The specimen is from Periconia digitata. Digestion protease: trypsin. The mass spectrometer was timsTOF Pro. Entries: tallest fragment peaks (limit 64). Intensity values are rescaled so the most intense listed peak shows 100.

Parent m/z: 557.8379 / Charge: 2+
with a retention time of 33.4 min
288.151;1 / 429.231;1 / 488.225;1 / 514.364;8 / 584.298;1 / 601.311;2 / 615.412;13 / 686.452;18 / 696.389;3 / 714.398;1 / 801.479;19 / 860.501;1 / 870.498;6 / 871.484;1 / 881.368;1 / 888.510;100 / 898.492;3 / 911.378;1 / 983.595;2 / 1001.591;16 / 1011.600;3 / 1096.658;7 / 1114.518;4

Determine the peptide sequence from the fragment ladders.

The precursor sits at m/z 557.8379 with charge 2+, so the neutral mass is 1113.661 Da.

y ions read from the C-terminal end; the starting point is water plus a proton (19.018):
y ion 514.364: +495.346 = an unresolved gap
y ion 615.412: +101.048 = T
y ion 686.452: +71.040 = A
y ion 801.479: +115.027 = D
y ion 888.510: +87.031 = S
y ion 1001.591: +113.081 = L/I
Mass difference, last y ion to MH+: 113.08 = L/I

b series | from N-terminus | start H+ (1.007):
b ion 429.231: +428.224 = an unresolved gap
b ion 601.311: +172.080 = possibly A + T
b ion 714.398: +113.087 = L/I
Mass difference, last b ion to MH+ minus H2O: 382.26 = an unresolved gap

That gives LLSDATL[382.26 Da]; these steps do not settle the rest. L is written for L/I.

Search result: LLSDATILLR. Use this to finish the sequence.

382.26 Da is LLR, whose residues add up to 382.269.
Calculated mass 1113.676 Da; observed 1113.661 Da.

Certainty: 0.99
Fragment matches:
mz,ion
429.231,b4
514.364,y4
601.311,b6
615.412,y5
686.452,y6
696.389,b7-H2O
714.398,b7
801.479,y7
870.498,y8-H2O
871.484,y8-NH3
888.510,y8
983.595,y9-H2O
1001.591,y9